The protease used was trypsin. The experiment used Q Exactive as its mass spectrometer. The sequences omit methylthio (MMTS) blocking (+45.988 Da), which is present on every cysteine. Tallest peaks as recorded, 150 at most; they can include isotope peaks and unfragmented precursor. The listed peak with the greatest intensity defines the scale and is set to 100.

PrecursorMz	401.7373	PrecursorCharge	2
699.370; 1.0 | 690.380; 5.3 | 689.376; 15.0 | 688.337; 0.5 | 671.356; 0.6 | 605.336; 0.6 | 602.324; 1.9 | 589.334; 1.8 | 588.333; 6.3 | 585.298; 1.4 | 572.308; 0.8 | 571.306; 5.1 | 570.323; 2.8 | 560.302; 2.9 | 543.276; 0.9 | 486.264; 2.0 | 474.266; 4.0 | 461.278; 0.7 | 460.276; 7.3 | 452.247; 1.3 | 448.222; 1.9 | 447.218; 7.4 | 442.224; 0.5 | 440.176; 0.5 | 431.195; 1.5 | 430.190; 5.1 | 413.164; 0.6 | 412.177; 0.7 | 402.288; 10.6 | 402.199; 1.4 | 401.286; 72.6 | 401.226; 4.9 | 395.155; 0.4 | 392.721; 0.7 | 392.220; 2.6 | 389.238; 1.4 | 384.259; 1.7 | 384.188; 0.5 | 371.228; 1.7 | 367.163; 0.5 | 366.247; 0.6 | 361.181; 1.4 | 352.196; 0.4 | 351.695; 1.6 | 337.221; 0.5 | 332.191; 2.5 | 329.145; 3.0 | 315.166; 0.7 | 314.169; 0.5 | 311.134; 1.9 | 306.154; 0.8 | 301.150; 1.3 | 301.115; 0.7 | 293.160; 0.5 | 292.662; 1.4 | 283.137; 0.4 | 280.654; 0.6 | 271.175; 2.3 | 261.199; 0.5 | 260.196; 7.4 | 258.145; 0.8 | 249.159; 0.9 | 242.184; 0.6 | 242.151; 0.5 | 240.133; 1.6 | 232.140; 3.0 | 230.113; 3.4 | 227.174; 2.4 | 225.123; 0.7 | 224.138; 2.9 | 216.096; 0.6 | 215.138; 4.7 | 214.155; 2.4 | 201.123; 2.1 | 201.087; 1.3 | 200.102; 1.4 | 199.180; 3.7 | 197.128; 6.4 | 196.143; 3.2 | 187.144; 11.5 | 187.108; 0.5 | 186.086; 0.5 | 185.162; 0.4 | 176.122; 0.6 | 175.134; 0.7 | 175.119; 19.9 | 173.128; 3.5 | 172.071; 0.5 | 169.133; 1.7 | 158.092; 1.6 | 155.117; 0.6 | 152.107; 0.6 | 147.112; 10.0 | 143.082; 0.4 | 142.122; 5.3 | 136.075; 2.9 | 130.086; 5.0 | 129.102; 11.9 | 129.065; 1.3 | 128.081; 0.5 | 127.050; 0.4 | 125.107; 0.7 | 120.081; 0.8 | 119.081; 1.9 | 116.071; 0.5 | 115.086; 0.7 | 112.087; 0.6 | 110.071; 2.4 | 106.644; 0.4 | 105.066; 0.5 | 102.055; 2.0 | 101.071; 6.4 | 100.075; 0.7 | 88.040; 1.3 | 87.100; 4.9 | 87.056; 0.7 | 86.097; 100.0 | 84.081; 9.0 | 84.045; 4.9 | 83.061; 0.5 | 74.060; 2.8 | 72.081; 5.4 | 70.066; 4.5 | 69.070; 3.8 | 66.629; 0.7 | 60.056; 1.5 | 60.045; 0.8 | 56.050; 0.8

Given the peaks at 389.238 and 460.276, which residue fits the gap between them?
The separation is 71.038, consistent with alanine (A) at residue mass 71.037.

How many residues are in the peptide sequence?
7 residues.

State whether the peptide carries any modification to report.
Modifications to report: none.

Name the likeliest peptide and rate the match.
ITQAEIK
How sure: 99%

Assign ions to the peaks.
74.060 (imm T); 84.045 (imm E-H2O); 84.081 (imm K-NH3); 86.097 (imm L/I); 87.100 (imm L/I M+1); 101.071 (imm Q); 102.055 (imm E); 129.102 (y1-H2O); 130.086 (y1-NH3); 147.112 (y1); 187.144 (a2); 197.128 (b2-H2O); 200.102 (internal QA); 201.087 (internal AE); 215.138 (b2); 230.113 (internal TQ); 242.184 (y2-H2O); 260.196 (y2); 261.199 (y2 M+1); 283.137 (internal TQA-H2O); 301.150 (internal TQA); 311.134 (internal QAE-H2O); 314.169 (internal AEI); 329.145 (internal QAE); 371.228 (y3-H2O); 389.238 (y3); 430.190 (internal TQAE); 431.195 (internal TQAE M+1); 460.276 (y4); 461.278 (y4 M+1); 543.276 (b5); 570.323 (y5-H2O); 571.306 (y5-NH3); 572.308 (y5-NH3 M+1); 588.333 (y5); 589.334 (y5 M+1); 689.376 (y6); 690.380 (y6 M+1)

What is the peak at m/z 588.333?
Ion: y5. m/z: 588.333. Corresponds to the last 5 residues (QAEIK), charge 1+.